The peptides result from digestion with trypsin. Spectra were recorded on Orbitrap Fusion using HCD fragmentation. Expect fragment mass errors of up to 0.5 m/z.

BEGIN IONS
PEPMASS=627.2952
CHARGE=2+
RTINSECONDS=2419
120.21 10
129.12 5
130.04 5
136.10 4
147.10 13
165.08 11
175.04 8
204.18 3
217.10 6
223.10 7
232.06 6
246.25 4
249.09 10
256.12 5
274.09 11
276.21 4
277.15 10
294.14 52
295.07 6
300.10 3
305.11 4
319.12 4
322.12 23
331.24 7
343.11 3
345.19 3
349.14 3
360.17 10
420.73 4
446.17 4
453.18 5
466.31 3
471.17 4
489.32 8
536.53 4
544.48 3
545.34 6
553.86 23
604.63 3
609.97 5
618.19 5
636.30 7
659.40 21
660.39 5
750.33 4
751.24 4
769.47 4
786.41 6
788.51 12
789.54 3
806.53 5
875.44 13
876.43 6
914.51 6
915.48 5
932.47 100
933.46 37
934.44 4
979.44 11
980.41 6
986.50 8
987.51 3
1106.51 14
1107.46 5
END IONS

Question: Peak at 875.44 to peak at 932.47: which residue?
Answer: The match is glycine (G): gap 57.03, residue mass 57.02.

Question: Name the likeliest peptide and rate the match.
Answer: FC(+71.04)GSEGLENVK (90%)

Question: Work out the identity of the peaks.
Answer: [(129.12, "y1-H2O"), (147.10, "y1"), (246.25, "y2"), (294.14, "a2"), (322.12, "b2"), (343.11, "y3-NH3"), (360.17, "y3"), (466.31, "b4"), (471.17, "y4-H2O"), (489.32, "y4"), (553.86, "y10++"), (659.40, "y6"), (660.39, "y6 iso1"), (788.51, "y7"), (789.54, "y7 iso1"), (875.44, "y8"), (914.51, "y9-H2O"), (932.47, "y9"), (933.46, "y9 iso1"), (1106.51, "y10"), (1107.46, "b10")]

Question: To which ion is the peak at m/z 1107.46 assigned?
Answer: m/z 1107.46 is identified as b10, representing the first 10 residues (FCGSEGLENV), charge 1+.

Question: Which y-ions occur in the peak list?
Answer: y1, y2, y3, y4, y6, y7, y8, y9 and y10.